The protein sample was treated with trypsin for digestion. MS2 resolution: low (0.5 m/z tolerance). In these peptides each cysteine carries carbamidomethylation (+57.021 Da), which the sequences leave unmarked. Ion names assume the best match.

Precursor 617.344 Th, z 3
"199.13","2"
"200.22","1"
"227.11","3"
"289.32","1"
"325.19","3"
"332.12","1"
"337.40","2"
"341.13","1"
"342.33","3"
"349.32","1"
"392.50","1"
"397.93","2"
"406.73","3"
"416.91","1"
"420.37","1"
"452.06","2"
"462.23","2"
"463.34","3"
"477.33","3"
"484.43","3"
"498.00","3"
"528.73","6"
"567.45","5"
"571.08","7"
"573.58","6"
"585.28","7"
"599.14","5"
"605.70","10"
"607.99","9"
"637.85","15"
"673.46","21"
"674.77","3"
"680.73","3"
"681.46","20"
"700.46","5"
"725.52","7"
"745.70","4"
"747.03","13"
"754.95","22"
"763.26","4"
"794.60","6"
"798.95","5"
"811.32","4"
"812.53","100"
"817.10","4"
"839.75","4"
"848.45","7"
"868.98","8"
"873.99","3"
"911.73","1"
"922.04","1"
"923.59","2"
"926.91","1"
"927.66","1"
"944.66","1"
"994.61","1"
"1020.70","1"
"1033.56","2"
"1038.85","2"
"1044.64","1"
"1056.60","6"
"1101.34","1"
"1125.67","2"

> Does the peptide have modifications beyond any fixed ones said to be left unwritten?
Yes, the following: a heavy SILAC label on K1 and a heavy SILAC label on K16.

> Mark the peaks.
325.19 y3 | 567.45 y5 | 681.46 y6 | 923.59 y8 | 1125.67 y10 | 484.43 b4 | 725.52 b6 | 812.53 b7 | 1056.60 b9 | 585.28 b10 2+ | 798.95 b14 2+

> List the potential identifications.
K(+8)SIFQISDEINELAVK(+8) [99%]

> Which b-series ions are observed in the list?
b4, b6, b7, b9, b10 and b14.

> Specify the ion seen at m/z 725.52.
The ion observed at m/z 725.52 is b6. It represents the first 6 residues (KSIFQI), charge 1+.

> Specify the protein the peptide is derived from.
Dihydrolipoyllysine-residue acetyltransferase component of pyruvate dehydrogenase complex (pdhC, Q59821), residues 315 to 330.

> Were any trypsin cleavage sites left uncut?
None were missed.